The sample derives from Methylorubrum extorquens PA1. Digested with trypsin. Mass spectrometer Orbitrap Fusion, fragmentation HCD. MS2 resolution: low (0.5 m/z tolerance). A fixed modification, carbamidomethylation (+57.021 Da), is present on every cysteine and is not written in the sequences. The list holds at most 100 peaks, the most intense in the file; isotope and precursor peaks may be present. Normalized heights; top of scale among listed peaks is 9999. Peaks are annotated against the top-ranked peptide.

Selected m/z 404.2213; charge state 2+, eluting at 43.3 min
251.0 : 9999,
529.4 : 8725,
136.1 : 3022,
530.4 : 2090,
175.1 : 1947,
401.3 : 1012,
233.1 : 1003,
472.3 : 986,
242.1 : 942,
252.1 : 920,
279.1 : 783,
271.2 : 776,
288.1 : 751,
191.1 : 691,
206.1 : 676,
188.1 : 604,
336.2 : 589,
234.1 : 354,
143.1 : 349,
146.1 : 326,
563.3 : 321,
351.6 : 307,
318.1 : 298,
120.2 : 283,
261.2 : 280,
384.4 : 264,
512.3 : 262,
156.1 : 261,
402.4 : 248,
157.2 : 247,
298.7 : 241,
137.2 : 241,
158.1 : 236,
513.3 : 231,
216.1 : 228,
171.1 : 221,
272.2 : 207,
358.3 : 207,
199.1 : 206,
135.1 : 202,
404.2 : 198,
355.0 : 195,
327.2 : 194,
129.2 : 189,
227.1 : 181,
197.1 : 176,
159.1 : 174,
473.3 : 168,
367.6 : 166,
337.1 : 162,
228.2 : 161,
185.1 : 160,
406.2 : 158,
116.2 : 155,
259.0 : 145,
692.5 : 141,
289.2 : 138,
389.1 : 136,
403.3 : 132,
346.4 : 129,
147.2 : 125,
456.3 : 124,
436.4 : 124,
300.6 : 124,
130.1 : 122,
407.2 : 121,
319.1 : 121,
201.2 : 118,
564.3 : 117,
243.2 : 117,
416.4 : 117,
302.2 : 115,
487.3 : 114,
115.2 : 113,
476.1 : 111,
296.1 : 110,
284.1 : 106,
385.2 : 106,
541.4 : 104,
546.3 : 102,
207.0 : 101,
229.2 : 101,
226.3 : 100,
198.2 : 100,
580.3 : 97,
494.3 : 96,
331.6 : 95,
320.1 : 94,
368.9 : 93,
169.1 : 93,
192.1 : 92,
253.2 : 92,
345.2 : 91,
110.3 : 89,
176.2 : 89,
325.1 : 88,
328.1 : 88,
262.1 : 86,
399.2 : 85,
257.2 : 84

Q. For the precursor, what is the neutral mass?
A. That works out to 806.428 Da: (m/z − 1.00728) × 2.

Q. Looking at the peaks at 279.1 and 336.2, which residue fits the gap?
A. Gap of 57.1 observed, consistent with residue mass 57.0 for glycine (G).

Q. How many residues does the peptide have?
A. 7 amino acid residues.

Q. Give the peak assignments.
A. y1 +R = 175.1, y2 +I = 288.1, y3 +I = 401.3, y4 +A = 472.3, y5 +G = 529.4, b2 +DY = 279.1, b3 +G = 336.2, y2-NH3 = 271.2, y5-NH3 = 512.3, b2-H2O = 261.2, b3-H2O = 318.1, a2 = 251.0, immonium Y = 136.1, y3+i = 402.4, y4+i = 473.3, y5+i = 530.4

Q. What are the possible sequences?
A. DYGAIIR (very high, 99%)